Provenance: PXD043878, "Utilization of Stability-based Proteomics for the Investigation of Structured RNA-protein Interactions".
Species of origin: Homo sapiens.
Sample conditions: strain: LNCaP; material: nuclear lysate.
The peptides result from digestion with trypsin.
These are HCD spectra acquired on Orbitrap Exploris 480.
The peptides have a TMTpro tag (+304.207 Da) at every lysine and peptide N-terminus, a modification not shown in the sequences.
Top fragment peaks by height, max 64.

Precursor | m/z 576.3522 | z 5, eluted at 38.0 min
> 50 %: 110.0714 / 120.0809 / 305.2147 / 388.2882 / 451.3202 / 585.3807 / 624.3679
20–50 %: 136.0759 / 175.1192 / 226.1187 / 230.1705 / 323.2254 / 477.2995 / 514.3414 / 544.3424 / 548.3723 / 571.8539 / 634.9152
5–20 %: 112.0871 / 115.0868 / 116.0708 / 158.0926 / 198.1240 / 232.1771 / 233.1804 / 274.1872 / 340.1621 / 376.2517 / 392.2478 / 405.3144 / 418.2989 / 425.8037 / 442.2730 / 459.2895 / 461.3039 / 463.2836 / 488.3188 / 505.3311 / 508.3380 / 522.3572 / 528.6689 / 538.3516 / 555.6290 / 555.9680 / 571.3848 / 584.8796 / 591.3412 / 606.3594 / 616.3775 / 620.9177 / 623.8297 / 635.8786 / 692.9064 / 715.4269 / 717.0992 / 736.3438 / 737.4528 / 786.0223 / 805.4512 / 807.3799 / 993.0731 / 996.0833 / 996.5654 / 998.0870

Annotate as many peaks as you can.
120.0809 is Imm-F; 305.2147 is intact tag; 340.1621 is int. PQN; 376.2517 is b1; 451.3202 is y1; 459.2895 is b2-H2O; 477.2995 is b2; 505.3311 is y4-H2O++; 514.3414 is y4++; 538.3516 is y2; 571.8539 is y5++; 585.3807 is b5++; 606.3594 is b3-H2O; 624.3679 is b3; 634.9152 is b6++; 635.8786 is y6++; 692.9064 is y7++; 737.4528 is b4

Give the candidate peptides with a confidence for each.
1. ATFIKVPQNQN(deam)GKSK (0.95)

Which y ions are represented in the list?
y1, y2, y4, y5, y6 and y7.

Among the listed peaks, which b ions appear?
b1, b2, b3, b4, b5 and b6.